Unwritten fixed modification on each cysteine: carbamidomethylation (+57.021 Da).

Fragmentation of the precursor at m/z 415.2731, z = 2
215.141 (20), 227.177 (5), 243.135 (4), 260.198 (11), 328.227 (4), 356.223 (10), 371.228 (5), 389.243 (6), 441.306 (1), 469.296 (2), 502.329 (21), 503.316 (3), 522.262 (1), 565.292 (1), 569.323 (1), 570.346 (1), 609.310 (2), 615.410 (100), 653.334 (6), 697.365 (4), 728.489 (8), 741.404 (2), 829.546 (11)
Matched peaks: 260.198 is y2 +IK; 502.329 is y4 +EL; 615.410 is y5 +L; 215.141 is b2 +IT; 328.227 is b3 +L; 570.346 is b5 +EL; 829.546 is precursor; 227.177 is internal-LI; 243.135 is internal-LE; 356.223 is internal-LEL
Putative peptide: ITLELIK (doubtful) or ITLELLK (doubtful) or ILTIEIK (doubtful)

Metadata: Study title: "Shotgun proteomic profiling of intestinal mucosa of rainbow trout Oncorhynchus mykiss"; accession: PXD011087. The sample originates from Oncorhynchus mykiss. Proteins were digested with trypsin. The instrument used was TripleTOF 5600.